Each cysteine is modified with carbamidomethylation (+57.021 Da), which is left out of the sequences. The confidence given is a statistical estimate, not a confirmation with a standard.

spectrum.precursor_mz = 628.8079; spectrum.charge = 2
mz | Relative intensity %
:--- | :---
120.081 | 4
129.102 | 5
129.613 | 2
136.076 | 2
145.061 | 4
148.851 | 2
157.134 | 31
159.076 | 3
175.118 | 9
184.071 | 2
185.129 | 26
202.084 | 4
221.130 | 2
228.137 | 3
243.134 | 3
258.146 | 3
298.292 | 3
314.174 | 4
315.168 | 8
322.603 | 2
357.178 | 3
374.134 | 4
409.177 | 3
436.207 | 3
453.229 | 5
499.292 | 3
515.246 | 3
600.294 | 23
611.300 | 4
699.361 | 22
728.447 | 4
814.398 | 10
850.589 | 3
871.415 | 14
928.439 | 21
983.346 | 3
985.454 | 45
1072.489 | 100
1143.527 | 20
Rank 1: LASGGGDVFFMR
How sure: firm, 99%
Modified residues: none
Elemental formula: C56H85N15O16S
Monoisotopic mass: 1255.6019 Da
Bonds covered: 10 of 11
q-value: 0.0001
Order not fixed by the main ion series: F10-M11
What each peak is:
  175.118 y1
  453.229 y3
  600.294 y4
  699.361 y5
  814.398 y6
  871.415 y7
  436.207 y7++
  928.439 y8
  985.454 y9
  1072.489 y10
  1143.527 y11
  185.129 b2
  157.134 a2
  145.061 SG internal
  159.076 AS internal
  184.071 SGG-H2O internal
  202.084 SGG internal
  120.081 F immonium

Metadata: The study covers Spodoptera frugiperda and Trichoplusia ni. The proteins were cleaved with trypsin. Multiply charged fragments may be listed at their singly charged m/z, since the data were charge-deconvoluted.